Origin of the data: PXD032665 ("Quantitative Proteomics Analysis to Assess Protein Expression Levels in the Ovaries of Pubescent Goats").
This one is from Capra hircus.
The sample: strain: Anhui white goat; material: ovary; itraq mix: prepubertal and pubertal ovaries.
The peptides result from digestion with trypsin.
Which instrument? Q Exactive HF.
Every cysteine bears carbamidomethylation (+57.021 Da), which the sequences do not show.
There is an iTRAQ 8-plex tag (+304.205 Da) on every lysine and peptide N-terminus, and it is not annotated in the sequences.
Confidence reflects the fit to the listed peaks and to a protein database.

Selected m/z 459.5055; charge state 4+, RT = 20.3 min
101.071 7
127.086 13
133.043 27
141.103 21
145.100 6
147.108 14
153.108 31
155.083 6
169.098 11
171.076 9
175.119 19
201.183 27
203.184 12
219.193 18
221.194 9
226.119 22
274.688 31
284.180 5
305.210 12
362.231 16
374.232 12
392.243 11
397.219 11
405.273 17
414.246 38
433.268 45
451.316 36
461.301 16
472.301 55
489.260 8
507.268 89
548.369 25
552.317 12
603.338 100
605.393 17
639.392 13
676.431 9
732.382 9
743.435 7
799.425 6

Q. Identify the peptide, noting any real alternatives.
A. SDPQCPKPAAR (prob. 99%)

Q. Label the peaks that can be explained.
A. 175.119 y(1), 414.246 y(4), 472.301 y(6)²⁺, 552.317 y(7)²⁺, 392.243 b(1), 507.268 b(2), 732.382 b(4), 397.219 y(4)-NH3, 489.260 b(2)-H2O, 101.071 imm(Q), 133.043 imm(C(cam)), 305.210 tag ion